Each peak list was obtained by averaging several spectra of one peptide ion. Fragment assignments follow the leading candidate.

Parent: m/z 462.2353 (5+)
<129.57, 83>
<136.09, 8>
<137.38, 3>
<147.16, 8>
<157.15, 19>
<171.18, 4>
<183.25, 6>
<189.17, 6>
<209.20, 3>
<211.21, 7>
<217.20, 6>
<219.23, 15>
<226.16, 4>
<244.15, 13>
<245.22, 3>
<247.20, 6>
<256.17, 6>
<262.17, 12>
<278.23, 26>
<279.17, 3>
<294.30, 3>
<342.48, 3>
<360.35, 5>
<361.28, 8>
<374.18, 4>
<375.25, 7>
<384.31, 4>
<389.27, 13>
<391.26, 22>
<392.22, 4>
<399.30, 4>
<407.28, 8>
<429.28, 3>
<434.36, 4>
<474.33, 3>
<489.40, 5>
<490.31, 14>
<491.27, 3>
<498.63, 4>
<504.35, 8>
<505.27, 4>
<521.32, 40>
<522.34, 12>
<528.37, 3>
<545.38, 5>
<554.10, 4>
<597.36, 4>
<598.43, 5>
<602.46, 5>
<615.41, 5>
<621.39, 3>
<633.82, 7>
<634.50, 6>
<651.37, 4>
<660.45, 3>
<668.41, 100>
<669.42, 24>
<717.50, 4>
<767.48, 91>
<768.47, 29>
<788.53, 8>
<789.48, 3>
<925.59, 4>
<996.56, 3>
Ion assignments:
Y immonium	136.09
y1	147.16
y3	360.35
b9^2	521.32
b5-H2O	597.36
y5	602.46
b5	615.41
y12^2	633.82
y6	717.50
y7	788.53
y7 iso1	789.48
y8	925.59
y9	996.56
What it could be: {"VNHTYPLSEAAQAHADLEGRK": 0.99}
PTMs: none; Molecular formula: C99H155N31O33; Bond coverage: 9 of 20; Order not fixed by the main ion series: V1-Y5, P6-E9, A10-Q12, L17-E18, G19-R20

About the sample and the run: The sample originates from Zea mays. MS2 fragmentation method: HCD. Fragment tolerance: 0.5 m/z.